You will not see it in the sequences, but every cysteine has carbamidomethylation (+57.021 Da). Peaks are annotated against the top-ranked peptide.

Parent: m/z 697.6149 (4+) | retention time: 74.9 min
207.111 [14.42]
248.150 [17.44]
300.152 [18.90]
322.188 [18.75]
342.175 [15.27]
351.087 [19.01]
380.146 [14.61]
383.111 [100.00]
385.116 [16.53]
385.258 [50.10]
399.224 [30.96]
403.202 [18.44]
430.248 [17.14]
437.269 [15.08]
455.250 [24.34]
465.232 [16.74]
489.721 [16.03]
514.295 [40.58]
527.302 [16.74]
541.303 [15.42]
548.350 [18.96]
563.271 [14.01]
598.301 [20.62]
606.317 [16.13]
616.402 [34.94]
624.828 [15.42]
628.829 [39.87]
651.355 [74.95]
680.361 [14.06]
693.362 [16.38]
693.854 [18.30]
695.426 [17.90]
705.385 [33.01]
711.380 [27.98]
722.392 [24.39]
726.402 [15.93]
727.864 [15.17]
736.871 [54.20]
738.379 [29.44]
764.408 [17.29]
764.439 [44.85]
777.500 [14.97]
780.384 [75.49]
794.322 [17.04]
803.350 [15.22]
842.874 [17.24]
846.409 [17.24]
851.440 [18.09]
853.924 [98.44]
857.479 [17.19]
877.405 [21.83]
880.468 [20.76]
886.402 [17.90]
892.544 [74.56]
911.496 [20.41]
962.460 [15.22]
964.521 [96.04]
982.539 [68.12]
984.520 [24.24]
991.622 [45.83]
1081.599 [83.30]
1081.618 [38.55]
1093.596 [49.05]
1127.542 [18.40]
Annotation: 322.188 (internal ALH); 380.146 (internal SEY); 385.258 (y(3)); 514.295 (y(4)); 541.303 (b(10)++); 598.301 (b(5)); 628.829 (y(10)++); 651.355 (y(5)); 693.362 (y(11)++); 711.380 (b(6)); 727.864 (y(12)-H2O++); 736.871 (y(12)++); 764.439 (y(6)); 780.384 (y(13)++); 853.924 (y(14)++); 911.496 (b(8)); 964.521 (b(9)-H2O); 982.539 (b(9)); 1081.599 (b(10)); 1093.596 (y(9))
Best hit: FEALHLLSAVFSSEYSELLHEPLR (confident, 99%)
PTMs: none
Formula: C129H195N31O38
Calculated mass: 2786.4279 Da
Error: +0.9 ppm
Share of listed intensity explained: 48%
Backbone bonds with an ion: 14 of 23

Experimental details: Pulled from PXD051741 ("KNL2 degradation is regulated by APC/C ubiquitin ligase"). The biological material was derived from Arabidopsis thaliana. The sample: extract: IgG bead affinity purification, in-gel tryptic digest. Cleavage enzyme: trypsin. Acquisition was done on maXis.